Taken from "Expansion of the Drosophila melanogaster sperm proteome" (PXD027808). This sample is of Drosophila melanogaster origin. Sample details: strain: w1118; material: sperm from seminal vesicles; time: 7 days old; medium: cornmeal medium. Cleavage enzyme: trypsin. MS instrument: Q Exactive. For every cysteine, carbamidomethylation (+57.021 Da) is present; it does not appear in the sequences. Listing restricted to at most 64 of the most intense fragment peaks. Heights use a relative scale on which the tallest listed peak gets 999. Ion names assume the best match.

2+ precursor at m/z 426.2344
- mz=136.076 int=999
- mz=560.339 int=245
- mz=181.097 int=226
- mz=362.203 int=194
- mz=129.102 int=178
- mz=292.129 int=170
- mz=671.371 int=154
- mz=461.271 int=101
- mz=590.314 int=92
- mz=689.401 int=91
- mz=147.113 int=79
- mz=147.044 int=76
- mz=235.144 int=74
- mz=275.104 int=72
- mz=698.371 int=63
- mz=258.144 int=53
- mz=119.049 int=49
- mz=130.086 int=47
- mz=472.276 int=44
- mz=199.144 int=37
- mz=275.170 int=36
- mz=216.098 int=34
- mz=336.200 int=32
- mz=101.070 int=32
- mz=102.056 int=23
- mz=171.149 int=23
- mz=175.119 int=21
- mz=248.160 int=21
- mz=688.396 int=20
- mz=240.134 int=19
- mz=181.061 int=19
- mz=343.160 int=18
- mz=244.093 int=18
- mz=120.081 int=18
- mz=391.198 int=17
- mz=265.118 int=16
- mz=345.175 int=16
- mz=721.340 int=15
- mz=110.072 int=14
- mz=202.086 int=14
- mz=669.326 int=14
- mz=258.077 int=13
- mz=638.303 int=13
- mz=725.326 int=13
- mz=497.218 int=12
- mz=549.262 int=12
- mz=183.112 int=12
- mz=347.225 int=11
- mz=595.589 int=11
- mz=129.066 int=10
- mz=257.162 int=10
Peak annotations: 147.113 is y(1), 275.170 is y(2), 362.203 is y(3), 461.271 is y(4), 560.339 is y(5), 688.396 is y(6), 292.129 is b(2), 391.198 is b(3), 129.102 is y(1)-H2O, 130.086 is y(1)-NH3, 257.162 is y(2)-H2O, 258.144 is y(2)-NH3, 345.175 is y(3)-NH3, 671.371 is y(6)-NH3, 275.104 is b(2)-NH3, 171.149 is VV-CO internal, 199.144 is VV internal, 216.098 is SQ internal, 101.070 is Imm-Q, 136.076 is Imm-Y
Call: YQVVSQK
Probability: 99%
Explained intensity: 70%; Bonds covered: 6 of 6; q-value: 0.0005; Order not shown by the fragments: none